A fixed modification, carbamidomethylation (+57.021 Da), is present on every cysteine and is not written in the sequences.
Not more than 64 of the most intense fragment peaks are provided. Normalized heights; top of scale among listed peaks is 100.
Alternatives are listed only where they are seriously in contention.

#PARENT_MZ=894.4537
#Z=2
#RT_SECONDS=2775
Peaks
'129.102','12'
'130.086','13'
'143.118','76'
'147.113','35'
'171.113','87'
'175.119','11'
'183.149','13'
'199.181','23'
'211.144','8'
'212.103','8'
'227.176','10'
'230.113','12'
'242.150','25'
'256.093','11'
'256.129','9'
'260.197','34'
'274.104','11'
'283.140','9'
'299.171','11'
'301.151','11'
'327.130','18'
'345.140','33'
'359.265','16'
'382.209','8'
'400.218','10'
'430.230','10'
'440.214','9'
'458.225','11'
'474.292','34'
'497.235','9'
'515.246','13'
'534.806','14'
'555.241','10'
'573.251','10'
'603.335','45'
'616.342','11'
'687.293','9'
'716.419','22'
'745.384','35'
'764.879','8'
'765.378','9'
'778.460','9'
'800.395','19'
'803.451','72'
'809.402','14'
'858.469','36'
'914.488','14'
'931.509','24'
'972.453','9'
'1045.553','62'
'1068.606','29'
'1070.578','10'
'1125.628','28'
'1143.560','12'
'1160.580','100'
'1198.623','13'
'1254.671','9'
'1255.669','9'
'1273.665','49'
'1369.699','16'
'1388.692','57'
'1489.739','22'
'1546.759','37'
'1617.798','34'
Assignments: 147.113 y1+, 260.197 y2+, 359.265 y3+, 474.292 y4+, 603.335 y5+, 716.419 y6+, 803.451 y7+, 931.509 y8+, 1045.553 y9+, 1160.580 y10+, 1273.665 y11+, 1388.692 y12+, 1489.739 y13+, 1546.759 y14+, 1617.798 y15+, 809.402 y15++, 171.113 b2+, 242.150 b3+, 299.171 b4+, 400.218 b5+, 515.246 b6+, 129.102 y1-H2O+, 130.086 y1-NH3+, 914.488 y8-NH3+, 1143.560 y10-NH3+, 764.879 y14-H2O++, 800.395 y15-H2O++, 382.209 b5-H2O+, 497.235 b6-H2O+, 143.118 a2+, 212.103 internal AGT-H2O, 230.113 internal AGT, 256.093 internal GTD-H2O, 274.104 internal GTD, 345.140 internal AGTD, 458.225 internal QSIE, 765.378 y14-H2O++ isotope
Peptide call: AVAGTDLDNQSIEDVIK
Conf.: 0.99
Precursor error: -1.1 ppm; Share of listed intensity explained: 73%; Bond coverage: 15 of 16; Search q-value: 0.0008; Protein: Superoxide dismutase [Fe] (sodB, P77968); Location: 42-58; Observed mass: 1786.893 Da; Stretches of unproven order: A1-V2

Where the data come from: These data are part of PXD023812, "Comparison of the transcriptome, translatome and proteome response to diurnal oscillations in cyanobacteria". The biological material was derived from Synechocystis sp. PCC 6803 substr. GT-I. Conditions of this sample: strain: PCC 6803 substrain GT-I; material: cells; medium: BG-11; setting: turbidostat photobioreactor, artificial day-night light regime, 7% CO2. Digestion: trypsin. Spectra were acquired by HCD fragmentation; the instrument was Q Exactive HF.